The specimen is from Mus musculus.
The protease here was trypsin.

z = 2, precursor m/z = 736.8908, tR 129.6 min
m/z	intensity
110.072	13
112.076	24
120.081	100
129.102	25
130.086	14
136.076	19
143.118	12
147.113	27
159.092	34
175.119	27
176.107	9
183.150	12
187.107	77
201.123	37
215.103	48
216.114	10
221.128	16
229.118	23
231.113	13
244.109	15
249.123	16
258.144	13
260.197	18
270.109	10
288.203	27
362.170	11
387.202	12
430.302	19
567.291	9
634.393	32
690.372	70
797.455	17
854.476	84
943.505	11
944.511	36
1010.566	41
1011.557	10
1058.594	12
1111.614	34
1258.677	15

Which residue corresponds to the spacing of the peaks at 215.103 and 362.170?
With a residue mass of 147.068, phenylalanine (F) matches the gap of 147.067.

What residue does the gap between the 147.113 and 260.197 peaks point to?
The spacing comes out at 113.084. That corresponds to leucine or isoleucine (L/I), residue mass 113.084.

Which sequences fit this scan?
1. DVFTK(fo)GYGFGLIK: 0.90

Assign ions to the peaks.
120.081 imm. F
129.102 y1-H2O
130.086 y1-NH3
136.076 imm. Y
147.113 y1
187.107 a2
215.103 b2
221.128 int. FT-CO
231.113 int. FT-H2O
249.123 int. FT
258.144 int. TK(fo)
260.197 y2
362.170 b3
430.302 y4
634.393 y6
797.455 y7
854.476 y8
1010.566 y9
1111.614 y10
1258.677 y11

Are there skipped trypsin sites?
None present.